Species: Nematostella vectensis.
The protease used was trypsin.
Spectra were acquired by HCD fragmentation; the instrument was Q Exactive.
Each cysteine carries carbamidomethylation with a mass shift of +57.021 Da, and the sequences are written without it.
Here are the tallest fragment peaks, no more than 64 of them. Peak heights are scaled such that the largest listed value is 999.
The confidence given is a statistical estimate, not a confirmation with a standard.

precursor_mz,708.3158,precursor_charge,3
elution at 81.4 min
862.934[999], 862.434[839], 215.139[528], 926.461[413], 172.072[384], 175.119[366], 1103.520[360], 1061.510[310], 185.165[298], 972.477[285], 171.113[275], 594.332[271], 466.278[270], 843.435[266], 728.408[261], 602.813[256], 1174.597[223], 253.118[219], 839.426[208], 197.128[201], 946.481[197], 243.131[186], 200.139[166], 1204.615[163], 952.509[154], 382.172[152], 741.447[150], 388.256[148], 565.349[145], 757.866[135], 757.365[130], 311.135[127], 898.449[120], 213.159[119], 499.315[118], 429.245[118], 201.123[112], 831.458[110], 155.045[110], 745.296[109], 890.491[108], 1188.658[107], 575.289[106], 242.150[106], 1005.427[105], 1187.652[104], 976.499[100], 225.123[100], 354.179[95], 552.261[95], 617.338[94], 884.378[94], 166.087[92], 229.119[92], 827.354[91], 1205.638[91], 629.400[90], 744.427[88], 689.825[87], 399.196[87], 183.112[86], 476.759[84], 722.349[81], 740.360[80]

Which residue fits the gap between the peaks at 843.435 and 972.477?
The residue matching the gap of 129.042 is glutamate (E), residue mass 129.043.

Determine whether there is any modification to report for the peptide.
No.

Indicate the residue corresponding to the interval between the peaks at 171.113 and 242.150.
Between the peaks lies a gap of 71.037, matching alanine (A), for which the residue mass is 71.037.

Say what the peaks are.
175.119 is y_1, 466.278 is y_3, 565.349 is y_4, 728.408 is y_5, 843.435 is y_6, 972.477 is y_7, 1103.520 is y_8, 552.261 is y_8²⁺, 689.825 is y_10²⁺, 827.354 is y_12²⁺, 884.378 is y_13²⁺, 1005.427 is y_16²⁺, 171.113 is b_2, 242.150 is b_3, 745.296 is b_7

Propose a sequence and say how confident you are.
{"LGANNCDFQMEDYVYKR": "99%"}